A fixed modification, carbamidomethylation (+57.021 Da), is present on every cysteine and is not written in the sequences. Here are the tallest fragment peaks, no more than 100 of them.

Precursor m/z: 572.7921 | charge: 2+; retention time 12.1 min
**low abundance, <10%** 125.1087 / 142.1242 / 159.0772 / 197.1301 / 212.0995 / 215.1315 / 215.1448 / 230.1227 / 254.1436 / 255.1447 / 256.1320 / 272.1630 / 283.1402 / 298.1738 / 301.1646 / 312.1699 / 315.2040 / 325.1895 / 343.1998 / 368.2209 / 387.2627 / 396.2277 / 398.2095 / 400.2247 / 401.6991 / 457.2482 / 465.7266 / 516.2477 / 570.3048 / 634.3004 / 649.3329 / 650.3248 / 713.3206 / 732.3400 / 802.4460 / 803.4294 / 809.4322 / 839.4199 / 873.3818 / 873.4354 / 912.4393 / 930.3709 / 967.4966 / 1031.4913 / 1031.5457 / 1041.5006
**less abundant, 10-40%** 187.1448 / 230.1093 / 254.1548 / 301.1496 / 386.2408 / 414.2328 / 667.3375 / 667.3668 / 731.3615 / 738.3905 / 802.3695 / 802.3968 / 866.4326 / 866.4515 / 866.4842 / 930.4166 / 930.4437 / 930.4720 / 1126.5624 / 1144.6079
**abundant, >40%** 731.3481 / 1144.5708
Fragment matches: 187.1448: a2; 197.1301: b2-H2O; 212.0995: internal TGA-H2O; 215.1448: b2; 230.1093: internal TGA; 254.1548: b3-H2O; 255.1447: y2-NH3; 256.1320: internal APS; 272.1630: b3; 301.1496: internal TGAA; 312.1699: y3-NH3; 315.2040: a4; 325.1895: b4-H2O; 343.1998: b4; 386.2408: a5; 396.2277: b5-H2O; 400.2247: y4; 401.6991: y8++; 414.2328: b5; 465.7266: y10++; 516.2477: y11++; 570.3048: y6-CH4SO; 634.3004: y6; 713.3206: y7-H2O; 731.3481: y7; 732.3400: y7 13C; 738.3905: y8-CH4SO; 802.3968: y8; 809.4322: y9-CH4SO; 866.4515: y10-CH4SO; 873.4354: b10; 912.4393: y10-H2O; 930.4437: y10; 967.4966: y11-CH4SO; 1031.4913: y11; 1144.5708: precursor
Proposed peptide: LTGAAPSM[Oxidation]AGPR
Estimated confidence: 0.99
Share of listed intensity explained: 61% | Backbone bonds with an ion: 8 of 11 | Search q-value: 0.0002 | Observed mass: 1143.570 Da | Order not fixed by the main ion series: S7-M8, A9-G10, P11-R12

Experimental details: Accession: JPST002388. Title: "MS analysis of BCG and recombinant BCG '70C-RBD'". The study checks expression of a recombinant fusion protein (MPB70 C-terminal region with the SARS-CoV-2 spike receptor-binding domain) in Mycobacterium bovis BCG. Culture filtrate and cell lysate of parental BCG and recombinant BCG 70C-RBD were separated by SDS-PAGE, and bands near 40 and 60 kDa were analysed by LC-MS/MS. Sample details: organism: Mycobacterium bovis BCG; medium: Sauton medium; extract: SDS-PAGE gel band, in-gel trypsin digest. Proteins were digested with trypsin. The measurements were made on TripleTOF 5600.